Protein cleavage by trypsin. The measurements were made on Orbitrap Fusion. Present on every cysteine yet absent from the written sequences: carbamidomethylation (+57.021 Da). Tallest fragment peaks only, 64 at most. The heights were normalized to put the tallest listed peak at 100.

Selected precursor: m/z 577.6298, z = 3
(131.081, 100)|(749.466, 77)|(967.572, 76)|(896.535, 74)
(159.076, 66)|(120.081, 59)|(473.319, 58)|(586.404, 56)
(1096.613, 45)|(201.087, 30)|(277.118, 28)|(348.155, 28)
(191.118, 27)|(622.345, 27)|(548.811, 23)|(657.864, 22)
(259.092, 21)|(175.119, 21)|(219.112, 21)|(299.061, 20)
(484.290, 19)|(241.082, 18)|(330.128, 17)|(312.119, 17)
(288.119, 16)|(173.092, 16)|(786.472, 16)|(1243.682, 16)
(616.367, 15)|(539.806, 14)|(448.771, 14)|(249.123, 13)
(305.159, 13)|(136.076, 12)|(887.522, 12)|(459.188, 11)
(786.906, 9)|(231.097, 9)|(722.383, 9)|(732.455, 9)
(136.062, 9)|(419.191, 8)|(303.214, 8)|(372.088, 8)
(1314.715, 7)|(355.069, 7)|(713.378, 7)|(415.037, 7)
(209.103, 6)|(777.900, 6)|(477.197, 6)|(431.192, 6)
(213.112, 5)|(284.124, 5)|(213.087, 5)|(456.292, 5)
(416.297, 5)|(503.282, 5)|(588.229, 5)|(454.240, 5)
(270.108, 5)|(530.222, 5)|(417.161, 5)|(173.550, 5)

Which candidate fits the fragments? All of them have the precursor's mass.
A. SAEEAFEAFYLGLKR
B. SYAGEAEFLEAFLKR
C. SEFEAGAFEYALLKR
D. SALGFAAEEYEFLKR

Answer: A
How many b and y ions does each candidate match? 21 for A, 3 for B, 3 for C and 5 for D.

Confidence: 99%
Fragment matches: 131.081 a_2, 749.466 y_6, 967.572 y_8, 896.535 y_7, 159.076 b_2, 120.081 immonium F, 473.319 y_4, 586.404 y_5, 1096.613 y_9, 201.087 AE internal, 277.118 FE internal, 348.155 EAF internal, 191.118 AF-28 internal, 622.345 y_10^2, 548.811 y_9^2, 657.864 y_11^2, 259.092 EE internal, 175.119 y_1, 219.112 AF internal, 484.290 y_8^2, 241.082 EE-18 internal, 330.128 AEE internal, 312.119 AEE-18 internal, 288.119 b_3, 173.092 AE-28 internal, 1243.682 y_10, 539.806 y_9-18^2, 448.771 y_7^2, 249.123 FE-28 internal, 136.076 immonium Y, 786.906 y_13^2, 231.097 EE-28 internal, 722.383 y_12^2, 419.191 AFEA internal, 303.214 y_2, 1314.715 y_11, 713.378 y_12-18^2, 777.900 y_13-18^2, 477.197 EEAF internal, 456.292 y_4-17, 416.297 y_3, 270.108 b_3-18, 417.161 b_4